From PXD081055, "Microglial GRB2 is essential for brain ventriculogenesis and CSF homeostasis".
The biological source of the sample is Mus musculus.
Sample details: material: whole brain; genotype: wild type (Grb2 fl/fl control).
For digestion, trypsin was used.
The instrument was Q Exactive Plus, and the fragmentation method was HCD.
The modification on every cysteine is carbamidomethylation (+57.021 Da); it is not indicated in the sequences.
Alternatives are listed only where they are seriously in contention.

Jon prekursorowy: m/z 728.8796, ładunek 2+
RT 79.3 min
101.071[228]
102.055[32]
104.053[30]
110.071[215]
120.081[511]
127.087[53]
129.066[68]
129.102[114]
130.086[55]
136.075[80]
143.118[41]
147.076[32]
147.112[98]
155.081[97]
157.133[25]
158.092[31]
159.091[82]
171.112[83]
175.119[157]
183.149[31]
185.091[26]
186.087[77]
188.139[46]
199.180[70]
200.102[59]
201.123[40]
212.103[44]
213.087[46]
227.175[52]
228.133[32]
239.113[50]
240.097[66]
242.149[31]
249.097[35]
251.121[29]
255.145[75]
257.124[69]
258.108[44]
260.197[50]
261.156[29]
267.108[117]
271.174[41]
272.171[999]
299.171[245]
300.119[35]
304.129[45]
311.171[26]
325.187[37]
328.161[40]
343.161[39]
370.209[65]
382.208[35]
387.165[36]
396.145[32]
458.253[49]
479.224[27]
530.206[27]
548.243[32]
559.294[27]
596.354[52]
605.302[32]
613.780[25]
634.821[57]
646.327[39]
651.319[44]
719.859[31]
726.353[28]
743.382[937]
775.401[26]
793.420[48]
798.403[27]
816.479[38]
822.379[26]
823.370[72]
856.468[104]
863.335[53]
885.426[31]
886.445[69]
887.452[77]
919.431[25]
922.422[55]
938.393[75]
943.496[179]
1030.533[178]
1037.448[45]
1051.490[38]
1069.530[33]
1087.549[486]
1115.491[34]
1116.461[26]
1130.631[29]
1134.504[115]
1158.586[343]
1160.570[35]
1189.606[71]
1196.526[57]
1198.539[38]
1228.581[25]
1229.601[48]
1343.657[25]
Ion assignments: y(2) 272.171; y(6) 743.382; y(10) 1087.549; y(11) 1158.586; b(3) 299.171; immonium Q 101.071; y(8) 943.496; y(9) 1030.533; y(1) 175.119; y(7) 856.468; b(2) 171.112; immonium W 159.091; int(GQ) 186.087; y(2)-NH3 255.145; int(GQA) 257.124; int(AG) 129.066; b(4) 370.209; int(QA) 200.102; y(12)-H2O++ 634.821; y(3) 458.253; b(9)-H2O 793.420; a(3) 271.174; a(2) 143.118; int(SI) 201.123; y(5) 646.327; y(10)-H2O 1069.530; y(1)-NH3 158.092; y(6)-NH3 726.353; y(4) 559.294; int(PS) 185.091; y(13) 1343.657
Top hit: LGQAGSSIPSTWPR
Estimated probability: 0.99
Close rivals: none close
PTMs: none
Molecular formula: C64H101N19O20
Precursor mass error: -1.6 ppm
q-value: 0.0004
Peptide ends: one end was not made by the enzyme
Stretches of unproven order: none